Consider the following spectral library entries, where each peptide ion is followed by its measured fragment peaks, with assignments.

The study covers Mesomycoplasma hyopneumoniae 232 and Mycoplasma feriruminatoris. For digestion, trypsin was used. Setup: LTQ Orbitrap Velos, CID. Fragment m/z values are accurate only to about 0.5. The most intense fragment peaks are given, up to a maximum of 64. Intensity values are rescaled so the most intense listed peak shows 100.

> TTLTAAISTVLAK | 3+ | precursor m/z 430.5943
618.43 -> 100 y6
559.37 -> 81 b6
582.38 -> 55
541.34 -> 44 b6-H2O
397.99 -> 38
366.31 -> 33 y7 2+
309.80 -> 31 y6 2+
526.43 -> 30
531.40 -> 29 y5
403.97 -> 26
342.01 -> 23
523.32 -> 22
544.54 -> 19 y11 2+
470.13 -> 19
218.15 -> 17 y2
471.34 -> 16
380.34 -> 16 b8 2+
336.66 -> 16 b7 2+
348.37 -> 16
619.47 -> 15 y6 isotope
672.41 -> 15 b7
300.71 -> 15 y6-H2O 2+
331.31 -> 13 y3
343.11 -> 13
203.07 -> 11 b2
560.37 -> 10 b6 isotope
695.57 -> 10
583.47 -> 10
535.34 -> 9 y11-H2O 2+
536.90 -> 9 b11 2+
731.60 -> 9 y7
488.29 -> 8 b5
371.28 -> 8 b8-H2O 2+
357.29 -> 8
565.29 -> 8
291.74 -> 7
636.37 -> 7
341.07 -> 7
542.39 -> 6 b6-H2O isotope
536.00 -> 6
654.50 -> 6
175.09 -> 6 a2
392.10 -> 6
497.39 -> 5
741.44 -> 5 b8-H2O
399.04 -> 5
524.43 -> 5
327.62 -> 5
401.58 -> 5
320.97 -> 5
480.33 -> 4 b10 2+
213.18 -> 4
452.29 -> 4
280.20 -> 4 b6 2+
600.49 -> 4
392.95 -> 4
147.15 -> 4 y1
479.02 -> 3
673.49 -> 3 b7 isotope
395.05 -> 3
517.56 -> 3
298.24 -> 3 b3-H2O
200.25 -> 3
532.40 -> 3 y5 isotope
Est. probability: 99%

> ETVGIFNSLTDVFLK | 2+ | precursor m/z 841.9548
1183.69 -> 100 y10
1036.60 -> 53 y9
1184.77 -> 41 y10 isotope
922.50 -> 31 y8
1037.64 -> 21 y9 isotope
726.95 -> 21 y13 2+
722.47 -> 20 y6
1353.89 -> 19 y12
482.23 -> 15 b5-H2O
407.29 -> 15 y3
369.20 -> 13 b4-H2O
1166.64 -> 13 y10-NH3
923.70 -> 13 y8 isotope
629.28 -> 12 b6-H2O
621.48 -> 11 y5
938.59 -> 10
1035.36 -> 9
1104.86 -> 9
1354.87 -> 9 y12 isotope
312.11 -> 9 b3-H2O
704.43 -> 9 y6-H2O
1055.20 -> 7
718.30 -> 7
454.33 -> 7
1296.86 -> 7 y11
792.92 -> 6
797.54 -> 6
1276.68 -> 6 b12
500.29 -> 6 b5
506.38 -> 6 y4
937.63 -> 6
1046.25 -> 5
947.85 -> 5
1167.72 -> 5 y10-NH3 isotope
1165.74 -> 5 y10-H2O
1018.55 -> 5 y9-H2O
723.50 -> 5 y6 isotope
1536.91 -> 5
802.64 -> 5
1161.49 -> 5
742.56 -> 5
777.33 -> 4
1336.86 -> 4 y12-NH3
743.47 -> 4
483.29 -> 4
776.29 -> 4
812.69 -> 4
1054.39 -> 4
1026.29 -> 4
469.47 -> 4
908.53 -> 4
1011.74 -> 4
1039.59 -> 4
995.76 -> 4
744.60 -> 4
387.23 -> 4 b4
794.35 -> 4
1258.45 -> 4
1185.47 -> 4
583.63 -> 4
806.80 -> 4
939.53 -> 4
1519.36 -> 3
757.22 -> 3
Est. probability: 99%